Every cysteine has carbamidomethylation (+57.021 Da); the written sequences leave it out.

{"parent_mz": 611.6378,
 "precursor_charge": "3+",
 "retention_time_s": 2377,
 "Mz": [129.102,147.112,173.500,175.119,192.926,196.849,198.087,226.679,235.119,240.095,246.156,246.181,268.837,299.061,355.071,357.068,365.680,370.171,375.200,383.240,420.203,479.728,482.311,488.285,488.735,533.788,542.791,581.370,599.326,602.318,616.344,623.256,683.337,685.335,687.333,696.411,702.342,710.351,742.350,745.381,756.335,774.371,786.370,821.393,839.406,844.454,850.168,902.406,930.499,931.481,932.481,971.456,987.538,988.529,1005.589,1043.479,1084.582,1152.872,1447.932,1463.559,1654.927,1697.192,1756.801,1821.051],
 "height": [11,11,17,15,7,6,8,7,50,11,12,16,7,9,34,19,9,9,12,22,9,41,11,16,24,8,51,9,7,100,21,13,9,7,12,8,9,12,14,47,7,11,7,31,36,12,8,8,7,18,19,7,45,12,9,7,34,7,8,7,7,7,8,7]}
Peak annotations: 175.119 -> y1, 246.156 -> y2, 375.200 -> y3, 488.285 -> y4, 616.344 -> y5, 745.381 -> y6, 844.454 -> y7, 931.481 -> y8, 687.333 -> b7, 774.371 -> b8, 599.326 -> y5-NH3, 240.095 -> b3-H2O, 971.456 -> b10-H2O, 821.393 -> b16-NH3 2+, 932.481 -> y8 isotope
Assignment: AGEKEATSQSVEQLEAR (confidence 0.99)
Modified residues: none; Elemental formula: C74H125N23O31; Theoretical neutral mass: 1831.8912 Da; Cleavages seen: 10 of 16; Source protein: Homer protein homolog 3 (Homer3, Q99JP6); Observed mass: 1831.892 Da; Order not shown by the fragments: A1-T7
Probable co-eluting peptide: HPGSFDVVHVK (2+), giving 147.112 -> y1, 235.119 -> b2, 246.181 -> y2, 383.240 -> y3, 482.311 -> y4, 839.406 -> b8, 1084.582 -> y10

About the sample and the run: Derived from Mus musculus. Recorded for this sample: strain: CD-1 IGS. For digestion, trypsin was used. The experiment used Orbitrap Fusion as its mass spectrometer.